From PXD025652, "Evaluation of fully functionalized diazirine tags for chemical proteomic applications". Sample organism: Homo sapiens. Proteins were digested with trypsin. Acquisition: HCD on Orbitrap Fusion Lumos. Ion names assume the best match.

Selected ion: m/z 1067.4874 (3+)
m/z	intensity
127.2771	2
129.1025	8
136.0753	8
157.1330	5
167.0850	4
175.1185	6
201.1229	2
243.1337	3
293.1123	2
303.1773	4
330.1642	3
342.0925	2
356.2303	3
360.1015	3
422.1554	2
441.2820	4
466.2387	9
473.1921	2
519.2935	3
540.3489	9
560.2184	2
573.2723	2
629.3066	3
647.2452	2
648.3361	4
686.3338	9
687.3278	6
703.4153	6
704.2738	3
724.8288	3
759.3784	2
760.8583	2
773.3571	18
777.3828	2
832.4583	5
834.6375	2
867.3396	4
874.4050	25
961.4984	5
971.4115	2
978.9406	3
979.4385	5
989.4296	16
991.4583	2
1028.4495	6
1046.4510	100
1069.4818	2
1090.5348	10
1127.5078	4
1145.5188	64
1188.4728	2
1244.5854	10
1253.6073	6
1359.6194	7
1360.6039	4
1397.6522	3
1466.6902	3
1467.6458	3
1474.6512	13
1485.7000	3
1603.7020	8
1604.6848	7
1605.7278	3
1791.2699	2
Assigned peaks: 136.0753 (Imm-Y), 157.1330 (a2), 175.1185 (y1), 201.1229 (int. SL), 243.1337 (int. LE), 293.1123 (int. YE), 303.1773 (y2), 330.1642 (int. SLE), 342.0925 (int. EDD-H2O), 356.2303 (int. KQV), 360.1015 (int. EDD), 422.1554 (int. YEE), 441.2820 (b4), 466.2387 (y3), 519.2935 (int. KQVY), 540.3489 (b5), 573.2723 (y10++), 629.3066 (y4), 686.3338 (y5), 703.4153 (b6), 773.3571 (y6), 832.4583 (b7), 874.4050 (y7), 961.4984 (b8), 971.4115 (y8-H2O), 978.9406 (b17++), 979.4385 (b17++ M+1), 989.4296 (y8), 1028.4495 (y9-H2O), 1046.4510 (y9), 1069.4818 (b19-NH3++), 1090.5348 (b9), 1127.5078 (y10-H2O), 1145.5188 (y10), 1244.5854 (y11), 1253.6073 (b10), 1359.6194 (y12), 1397.6522 (b12), 1466.6902 (b13-H2O), 1467.6458 (b13-NH3), 1474.6512 (y13), 1603.7020 (y14)
Candidate sequences:
* AIKQVYEEEYGSSLEDDVVGDTSGYYQR (99%)
Calculated mass: 3199.4469 Da
Matched intensity: 85%
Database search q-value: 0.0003
Protein: Annexin A5 (ANXA5, P08758)
Protein's organism: Homo sapiens
Measured neutral mass: 3199.440 Da